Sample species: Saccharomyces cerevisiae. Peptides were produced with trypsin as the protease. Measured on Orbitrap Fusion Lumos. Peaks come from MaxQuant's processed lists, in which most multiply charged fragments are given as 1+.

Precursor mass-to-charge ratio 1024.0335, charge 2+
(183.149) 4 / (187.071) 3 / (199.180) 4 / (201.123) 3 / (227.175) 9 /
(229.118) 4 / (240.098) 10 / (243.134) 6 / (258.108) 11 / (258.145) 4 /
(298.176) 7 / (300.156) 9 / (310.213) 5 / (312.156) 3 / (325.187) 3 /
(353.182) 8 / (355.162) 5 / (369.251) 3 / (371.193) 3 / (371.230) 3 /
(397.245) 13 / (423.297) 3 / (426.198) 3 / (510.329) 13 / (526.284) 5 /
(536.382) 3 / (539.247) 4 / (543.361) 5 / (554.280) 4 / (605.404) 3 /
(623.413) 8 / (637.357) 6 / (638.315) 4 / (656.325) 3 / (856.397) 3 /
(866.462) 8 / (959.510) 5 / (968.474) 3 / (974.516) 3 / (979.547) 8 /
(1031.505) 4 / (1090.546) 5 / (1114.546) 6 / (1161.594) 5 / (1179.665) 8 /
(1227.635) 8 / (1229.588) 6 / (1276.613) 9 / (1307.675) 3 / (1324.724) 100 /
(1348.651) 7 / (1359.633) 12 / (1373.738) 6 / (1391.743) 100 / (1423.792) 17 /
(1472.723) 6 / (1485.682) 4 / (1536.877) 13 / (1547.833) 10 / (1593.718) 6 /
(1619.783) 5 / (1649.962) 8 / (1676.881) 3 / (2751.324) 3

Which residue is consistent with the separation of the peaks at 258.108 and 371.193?
Subtraction gives 113.085, which matches the residue mass of leucine or isoleucine (L/I) (113.084).

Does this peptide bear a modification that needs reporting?
No, none to report.

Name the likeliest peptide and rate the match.
EQLEGVPDSILTQFETIK [confident, 99%]

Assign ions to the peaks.
b2-H2O 240.098
b2 258.108
internal LEG 300.156
internal VPD 312.156
b3-H2O 353.182
b3 371.193
internal PDSIL 526.284
b5-H2O 539.247
y5 637.357
b6-H2O 638.315
b6 656.325
y7 866.462
y17²⁺ 959.510
y8 979.547
y10 1179.665
y12-H2O 1373.738
y12 1391.743
y14 1547.833
y15 1676.881

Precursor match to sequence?
m/z (calc) = 1024.0333; error = +0.2 ppm.